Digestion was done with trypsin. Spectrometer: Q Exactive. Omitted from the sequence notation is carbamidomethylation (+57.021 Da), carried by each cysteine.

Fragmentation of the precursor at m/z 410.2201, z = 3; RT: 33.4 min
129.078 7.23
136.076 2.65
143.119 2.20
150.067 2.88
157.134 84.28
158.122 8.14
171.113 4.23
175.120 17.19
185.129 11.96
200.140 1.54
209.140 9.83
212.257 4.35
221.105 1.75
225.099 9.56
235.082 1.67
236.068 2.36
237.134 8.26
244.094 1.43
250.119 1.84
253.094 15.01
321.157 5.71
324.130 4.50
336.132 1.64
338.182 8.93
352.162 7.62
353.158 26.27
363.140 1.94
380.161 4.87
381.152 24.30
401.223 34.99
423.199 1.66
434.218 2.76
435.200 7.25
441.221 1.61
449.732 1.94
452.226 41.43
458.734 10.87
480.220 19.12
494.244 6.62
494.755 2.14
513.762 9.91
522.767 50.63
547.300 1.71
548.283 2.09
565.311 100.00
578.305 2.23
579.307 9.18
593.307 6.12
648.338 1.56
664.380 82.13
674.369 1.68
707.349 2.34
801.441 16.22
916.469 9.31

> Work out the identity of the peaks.
y1+ +R = 175.120 | y2+ +Y = 338.182 | y3+ +N = 452.226 | y4+ +I = 565.311 | y5+ +V = 664.380 | y6+ +H = 801.441 | y6++ = 401.223 | y7+ +D = 916.469 | y7++ = 458.734 | y9++ +GA = 522.767 | y10++ +L = 579.307 | b2+ +AL = 185.129 | y2-NH3+ = 321.157 | y3-H2O+ = 434.218 | y3-NH3+ = 435.200 | y4-H2O+ = 547.300 | y4-NH3+ = 548.283 | y7-H2O++ = 449.732 | y9-H2O++ = 513.762 | a2+ = 157.134 | int. LG-CO = 143.119 | int. LG = 171.113 | int. HV-CO = 209.140 | int. DH-CO = 225.099 | int. HV = 237.134 | int. GAD = 244.094 | int. DH = 253.094 | int. ADH = 324.130 | int. DHV = 352.162 | int. GADH = 381.152 | int. ADHV = 423.199 | imm Y = 136.076

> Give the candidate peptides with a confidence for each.
ALGADHVINYR
Assignment confidence: very high

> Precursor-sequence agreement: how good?
Theoretical m/z 410.2193; mass error +2.0 ppm.

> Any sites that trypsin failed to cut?
No site was missed.